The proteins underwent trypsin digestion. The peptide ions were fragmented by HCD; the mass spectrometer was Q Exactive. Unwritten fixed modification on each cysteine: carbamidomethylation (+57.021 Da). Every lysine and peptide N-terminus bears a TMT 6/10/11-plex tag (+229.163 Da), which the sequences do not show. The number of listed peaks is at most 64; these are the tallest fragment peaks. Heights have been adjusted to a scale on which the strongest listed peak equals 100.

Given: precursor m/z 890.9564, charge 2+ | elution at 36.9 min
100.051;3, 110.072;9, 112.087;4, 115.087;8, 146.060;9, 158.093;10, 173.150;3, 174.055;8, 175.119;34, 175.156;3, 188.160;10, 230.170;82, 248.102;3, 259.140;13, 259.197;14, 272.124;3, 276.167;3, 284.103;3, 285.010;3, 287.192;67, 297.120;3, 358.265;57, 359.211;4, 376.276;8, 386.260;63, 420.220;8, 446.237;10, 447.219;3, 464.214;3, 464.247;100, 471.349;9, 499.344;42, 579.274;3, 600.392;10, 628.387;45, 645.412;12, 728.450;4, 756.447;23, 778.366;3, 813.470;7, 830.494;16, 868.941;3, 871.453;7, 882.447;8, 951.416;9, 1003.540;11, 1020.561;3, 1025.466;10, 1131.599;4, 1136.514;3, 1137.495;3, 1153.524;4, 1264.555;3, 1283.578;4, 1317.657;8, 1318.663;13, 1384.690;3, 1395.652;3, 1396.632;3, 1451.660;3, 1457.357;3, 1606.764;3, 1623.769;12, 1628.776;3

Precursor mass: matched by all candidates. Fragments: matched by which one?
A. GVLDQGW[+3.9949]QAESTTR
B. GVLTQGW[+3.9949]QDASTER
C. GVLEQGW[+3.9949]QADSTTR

The answer is GVLEQGW[+3.9949]QADSTTR, option C.

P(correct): 0.90
What each peak is: 112.09: imm. R-NH3; 158.09: y1-NH3; 175.12: y1; 230.17: intact tag; 248.10: internal-GW[+3.9949]; 259.14: y2-NH3; 259.20: a1; 276.17: y2; 287.19: b1; 358.27: a2; 386.26: b2; 446.24: y4-H2O; 447.22: y4-NH3; 464.25: y4; 471.35: a3; 499.34: b3; 579.27: y5; 600.39: a4; 628.39: b4; 728.45: a5; 756.45: b5; 778.37: y7; 813.47: b6; 882.45: precursor-NH3 2+; 951.42: y8-NH3; 1003.54: b7; 1025.47: y9; 1131.60: b8; 1153.52: y10; 1264.56: y11-H2O; 1317.66: b10; 1395.65: y12